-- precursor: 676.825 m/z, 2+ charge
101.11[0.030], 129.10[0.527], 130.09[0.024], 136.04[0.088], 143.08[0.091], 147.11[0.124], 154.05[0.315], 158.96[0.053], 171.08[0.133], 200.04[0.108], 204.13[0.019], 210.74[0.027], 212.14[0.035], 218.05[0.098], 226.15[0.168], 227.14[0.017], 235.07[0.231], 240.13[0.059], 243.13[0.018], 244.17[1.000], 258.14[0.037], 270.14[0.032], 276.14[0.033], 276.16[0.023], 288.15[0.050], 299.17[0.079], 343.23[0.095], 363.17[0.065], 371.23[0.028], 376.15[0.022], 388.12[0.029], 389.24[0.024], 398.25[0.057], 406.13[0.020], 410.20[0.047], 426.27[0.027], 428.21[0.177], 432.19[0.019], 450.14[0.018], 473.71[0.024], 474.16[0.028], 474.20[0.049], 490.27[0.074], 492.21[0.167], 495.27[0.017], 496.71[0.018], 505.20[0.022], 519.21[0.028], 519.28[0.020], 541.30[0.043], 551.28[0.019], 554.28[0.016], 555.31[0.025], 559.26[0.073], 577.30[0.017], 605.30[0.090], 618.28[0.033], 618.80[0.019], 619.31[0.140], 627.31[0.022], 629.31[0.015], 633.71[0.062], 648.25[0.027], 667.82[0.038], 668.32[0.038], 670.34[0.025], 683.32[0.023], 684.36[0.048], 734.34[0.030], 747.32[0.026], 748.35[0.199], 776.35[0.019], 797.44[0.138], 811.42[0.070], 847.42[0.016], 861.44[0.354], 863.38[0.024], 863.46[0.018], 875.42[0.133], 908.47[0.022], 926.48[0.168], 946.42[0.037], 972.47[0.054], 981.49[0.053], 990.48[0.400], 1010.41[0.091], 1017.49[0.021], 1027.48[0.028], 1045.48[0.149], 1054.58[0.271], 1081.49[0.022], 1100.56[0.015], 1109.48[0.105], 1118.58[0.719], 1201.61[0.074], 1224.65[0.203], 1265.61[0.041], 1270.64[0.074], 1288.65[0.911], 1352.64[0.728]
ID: SM(+15.99)KELEEM(+15.99)VPK
How sure: very strong
Mods: oxidation on M2 and oxidation on M8 | Calculated monoisotopic mass: 1351.6363 Da | Share of listed intensity explained: 71% | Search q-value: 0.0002 | Protein match: Small heat shock protein HSP20 (NCAV_0041, A0A2K5ANM0) | Residues: 38-48 | Protein's organism: Candidatus Nitrosocaldus | Neutral mass: 1351.635 Da | Order not shown by the fragments: none
Explained peaks:
101.11: imm. K
129.10: y1-H2O
130.09: y1-NH3
147.11: y1
171.08: b2-CH4SO
226.15: y2-H2O
227.14: y2-NH3
235.07: b2
240.13: internal KE-H2O
243.13: internal EL
244.17: y2
258.14: internal KE
276.14: internal M(+15.99)K
299.17: b3-CH4SO
343.23: y3
363.17: b3
371.23: internal KEL
376.15: internal EM(+15.99)V
388.12: internal EEM(+15.99)-H2O
406.13: internal EEM(+15.99)
426.27: y4-CH4SO
428.21: b4-CH4SO
432.19: b7++
474.20: b4-H2O
490.27: y4
492.21: b4
496.71: b8-H2O++
505.20: internal EEM(+15.99)V
519.21: internal LEEM(+15.99)
541.30: b5-CH4SO
551.28: y9-NH3++
555.31: y5-CH4SO
577.30: a5
605.30: b5
619.31: y5
667.82: p-H2O++
668.32: p-NH3++
670.34: b6-CH4SO
684.36: y6-CH4SO
734.34: b6
748.35: y6
797.44: y7-CH4SO
861.44: y7
863.38: b7
926.48: y8-CH4SO
946.42: b8-CH4SO
972.47: y8-H2O
990.48: y8
1010.41: b8
1045.48: b9-CH4SO
1054.58: y9-CH4SO
1081.49: a9
1100.56: y9-H2O
1109.48: b9
1118.58: y9
1201.61: y10-CH4SO
1265.61: y10
1352.64: p

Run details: The sample comes from Candidatus Nitrosocaldus cavascurensis. Sample details: material: cell membrane fraction; medium: freshwater medium with 1 mM ammonium chloride and 1 mM pyruvate; setting: bioreactor batch culture at 68 °C, pH 7.0; extract: n-dodecyl-beta-D-maltoside solubilized membrane proteins, blue-native PAGE gel bands. Cleavage enzyme: trypsin. Spectra were acquired on Q Exactive HF. Fragment m/z values are singly charged equivalents where a charge could be assigned, and as recorded otherwise.